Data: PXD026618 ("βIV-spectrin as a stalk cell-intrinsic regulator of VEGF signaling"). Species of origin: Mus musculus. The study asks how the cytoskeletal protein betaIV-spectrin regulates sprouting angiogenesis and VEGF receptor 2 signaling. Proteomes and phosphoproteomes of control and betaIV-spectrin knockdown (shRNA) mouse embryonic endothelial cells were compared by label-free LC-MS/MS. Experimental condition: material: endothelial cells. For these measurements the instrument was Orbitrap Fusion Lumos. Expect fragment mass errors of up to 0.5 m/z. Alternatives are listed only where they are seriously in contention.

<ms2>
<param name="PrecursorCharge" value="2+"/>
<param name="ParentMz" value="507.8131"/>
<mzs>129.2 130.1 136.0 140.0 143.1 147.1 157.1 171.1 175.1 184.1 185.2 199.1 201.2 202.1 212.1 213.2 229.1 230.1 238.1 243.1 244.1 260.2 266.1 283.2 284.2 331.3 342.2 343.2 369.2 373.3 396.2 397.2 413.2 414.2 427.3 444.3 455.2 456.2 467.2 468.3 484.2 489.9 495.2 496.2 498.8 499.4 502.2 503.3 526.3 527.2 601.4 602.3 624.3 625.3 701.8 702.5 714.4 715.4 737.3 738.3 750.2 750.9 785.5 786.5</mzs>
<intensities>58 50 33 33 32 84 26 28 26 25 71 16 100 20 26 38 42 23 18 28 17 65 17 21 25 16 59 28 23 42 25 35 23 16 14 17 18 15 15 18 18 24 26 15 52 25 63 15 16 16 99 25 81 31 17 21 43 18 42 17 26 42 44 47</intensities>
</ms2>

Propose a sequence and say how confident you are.
QTLEK[Acetyl]IIK
Probability correct: 95%

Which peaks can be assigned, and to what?
147.1 y1
260.2 y2
129.2 y1-H2O
498.8 precursor-H2O++
785.5 y6
373.3 y3
343.2 b3
212.1 b2-H2O
230.1 b2
455.2 b4-NH3

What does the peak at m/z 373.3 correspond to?
You are looking at y3 at m/z 373.3, which corresponds to the last 3 residues (IIK), charge 1+.

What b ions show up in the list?
b2 and b3.

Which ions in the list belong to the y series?
y1, y2, y3 and y6.